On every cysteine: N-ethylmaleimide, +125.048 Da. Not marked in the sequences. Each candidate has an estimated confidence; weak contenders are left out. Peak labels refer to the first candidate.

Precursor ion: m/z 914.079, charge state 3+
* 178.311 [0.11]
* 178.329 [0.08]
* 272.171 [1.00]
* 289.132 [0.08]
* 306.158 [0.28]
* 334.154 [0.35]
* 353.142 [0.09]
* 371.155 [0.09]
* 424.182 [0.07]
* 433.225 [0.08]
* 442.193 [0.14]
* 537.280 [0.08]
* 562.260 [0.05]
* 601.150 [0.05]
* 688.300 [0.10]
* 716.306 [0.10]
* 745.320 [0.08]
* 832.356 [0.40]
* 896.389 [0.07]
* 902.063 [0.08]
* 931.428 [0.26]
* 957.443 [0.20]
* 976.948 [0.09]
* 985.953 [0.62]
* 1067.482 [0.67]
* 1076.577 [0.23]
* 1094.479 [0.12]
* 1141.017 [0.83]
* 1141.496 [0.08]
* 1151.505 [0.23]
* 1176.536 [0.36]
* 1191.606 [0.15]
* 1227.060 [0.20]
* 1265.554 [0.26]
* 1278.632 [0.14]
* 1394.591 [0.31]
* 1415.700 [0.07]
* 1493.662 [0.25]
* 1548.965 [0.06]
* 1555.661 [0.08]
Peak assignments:
y4 537.280
y10 1076.577
y11 1191.606
y12 1278.632
y13 1415.700
y17²⁺ 957.443
y18²⁺ 985.953
y19²⁺ 1067.482
y20²⁺ 1141.017
y21²⁺ 1176.536
y22²⁺ 1227.060
y18-H2O²⁺ 976.948
b4-H2O 371.155
b5-H2O 442.193
Suggested sequence: DATTAFYGGYYDHSN(deam)GAANLLAQYR
Reliability: fairly confident
Mods: deamidation on N15
Monoisotopic mass: 2739.2201 Da
Bonds covered: 11 of 24
Residues the ladder does not order: D1-T3, G9-D12, G16-L21, A22-R25

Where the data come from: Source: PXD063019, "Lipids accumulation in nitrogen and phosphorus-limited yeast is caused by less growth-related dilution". The study's record names Yarrowia lipolytica and Rhodotorula toruloides. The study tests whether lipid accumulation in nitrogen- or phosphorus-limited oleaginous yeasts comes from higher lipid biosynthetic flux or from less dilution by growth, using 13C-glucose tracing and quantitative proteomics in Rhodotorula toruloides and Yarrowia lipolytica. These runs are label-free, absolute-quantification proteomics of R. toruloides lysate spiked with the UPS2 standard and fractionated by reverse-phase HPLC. Experimental condition: strain: IFO0880; material: cells; method: label-free data-dependent acquisition, Orbitrap Fusion Lumos. Cleaved with trypsin. Tandem mass spectra were obtained by HCD.